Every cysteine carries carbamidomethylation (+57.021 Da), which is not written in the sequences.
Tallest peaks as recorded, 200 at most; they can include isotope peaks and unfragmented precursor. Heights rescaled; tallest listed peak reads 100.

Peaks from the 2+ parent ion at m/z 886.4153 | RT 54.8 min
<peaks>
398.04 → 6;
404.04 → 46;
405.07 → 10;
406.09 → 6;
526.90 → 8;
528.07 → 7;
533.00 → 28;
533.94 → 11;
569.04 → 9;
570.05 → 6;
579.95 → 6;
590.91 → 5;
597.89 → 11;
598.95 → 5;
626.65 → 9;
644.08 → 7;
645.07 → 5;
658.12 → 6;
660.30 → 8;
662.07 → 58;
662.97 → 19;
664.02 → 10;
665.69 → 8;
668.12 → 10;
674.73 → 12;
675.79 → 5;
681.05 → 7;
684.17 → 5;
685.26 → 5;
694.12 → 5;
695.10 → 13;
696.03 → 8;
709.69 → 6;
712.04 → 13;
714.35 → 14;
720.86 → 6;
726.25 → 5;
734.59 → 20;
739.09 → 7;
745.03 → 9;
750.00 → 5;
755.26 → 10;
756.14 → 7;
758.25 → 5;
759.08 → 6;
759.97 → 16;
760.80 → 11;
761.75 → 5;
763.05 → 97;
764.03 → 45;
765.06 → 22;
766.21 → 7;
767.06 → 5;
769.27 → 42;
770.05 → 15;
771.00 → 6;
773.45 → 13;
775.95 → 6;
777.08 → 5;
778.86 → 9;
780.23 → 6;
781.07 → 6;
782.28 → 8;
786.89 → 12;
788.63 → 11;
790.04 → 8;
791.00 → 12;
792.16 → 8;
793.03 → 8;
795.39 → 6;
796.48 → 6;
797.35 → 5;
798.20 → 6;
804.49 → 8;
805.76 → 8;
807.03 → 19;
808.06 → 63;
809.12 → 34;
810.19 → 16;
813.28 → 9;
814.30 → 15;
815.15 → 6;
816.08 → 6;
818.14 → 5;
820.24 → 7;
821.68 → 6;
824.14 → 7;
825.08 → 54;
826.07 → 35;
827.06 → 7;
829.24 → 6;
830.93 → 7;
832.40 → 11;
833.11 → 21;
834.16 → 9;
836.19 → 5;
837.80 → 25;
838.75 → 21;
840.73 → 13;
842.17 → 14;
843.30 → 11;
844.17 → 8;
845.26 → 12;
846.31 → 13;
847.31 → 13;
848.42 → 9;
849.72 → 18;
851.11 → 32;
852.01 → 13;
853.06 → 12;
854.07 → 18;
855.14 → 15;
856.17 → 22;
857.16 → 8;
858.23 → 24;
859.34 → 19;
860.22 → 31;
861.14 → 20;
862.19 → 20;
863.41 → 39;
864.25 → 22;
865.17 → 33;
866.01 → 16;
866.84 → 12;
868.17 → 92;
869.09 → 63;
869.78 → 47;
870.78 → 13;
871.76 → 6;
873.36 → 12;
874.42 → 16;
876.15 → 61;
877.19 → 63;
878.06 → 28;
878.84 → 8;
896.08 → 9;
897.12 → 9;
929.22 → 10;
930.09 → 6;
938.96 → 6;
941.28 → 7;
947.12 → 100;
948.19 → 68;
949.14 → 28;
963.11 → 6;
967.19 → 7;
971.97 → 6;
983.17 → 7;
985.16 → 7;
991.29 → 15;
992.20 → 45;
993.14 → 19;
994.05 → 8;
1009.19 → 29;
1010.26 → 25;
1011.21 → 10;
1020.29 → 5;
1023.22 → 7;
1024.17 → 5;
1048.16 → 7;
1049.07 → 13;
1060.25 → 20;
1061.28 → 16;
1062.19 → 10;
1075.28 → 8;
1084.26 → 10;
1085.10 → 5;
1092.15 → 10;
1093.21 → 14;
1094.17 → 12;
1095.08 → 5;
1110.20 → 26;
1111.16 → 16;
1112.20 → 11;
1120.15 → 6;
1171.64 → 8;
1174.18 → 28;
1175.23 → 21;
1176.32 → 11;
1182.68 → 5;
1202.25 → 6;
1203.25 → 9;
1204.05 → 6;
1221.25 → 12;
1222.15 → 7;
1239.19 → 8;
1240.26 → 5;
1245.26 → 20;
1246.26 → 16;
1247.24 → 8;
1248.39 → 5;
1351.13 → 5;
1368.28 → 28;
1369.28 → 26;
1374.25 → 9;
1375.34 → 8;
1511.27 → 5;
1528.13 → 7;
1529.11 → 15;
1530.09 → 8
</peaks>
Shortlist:
1. SFYEANLALTEECPK, very high
Mass error: +1.5 ppm
Order not shown by the fragments: S1-F2, C13-K15
Explained peaks: y8 at 947.12, y6 at 763.05, y8 iso1 at 948.19, b7-NH3 at 808.06, precursor-H2O^2 at 877.19, y7 at 876.15, y5 at 662.07, b7 at 825.08, y3 at 404.04, b9-NH3 at 992.20, y6 iso1 at 764.03, y13^2 at 769.27, b7 iso1 at 826.07, b7-NH3 iso1 at 809.12, b9 at 1009.19, y4 at 533.00, b10 at 1110.20, y9 at 1060.25, y5 iso1 at 662.97, b9-NH3 iso1 at 993.14, y9 iso1 at 1061.28, b10 iso1 at 1111.16, b6-NH3 at 695.10, b6 at 712.04, y4 iso1 at 533.94, b5 at 597.89, y8-H2O at 929.22, y3 iso1 at 405.07, y6-H2O at 745.03, b8 at 896.08, b4 at 526.90, y5-H2O at 644.08, b5-H2O at 579.95, b3 at 398.04, b5 iso1 at 598.95, b6-H2O at 694.12

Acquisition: Digestion was done with trypsin. Fragmented by CID. Fragment m/z values are accurate only to about 0.5.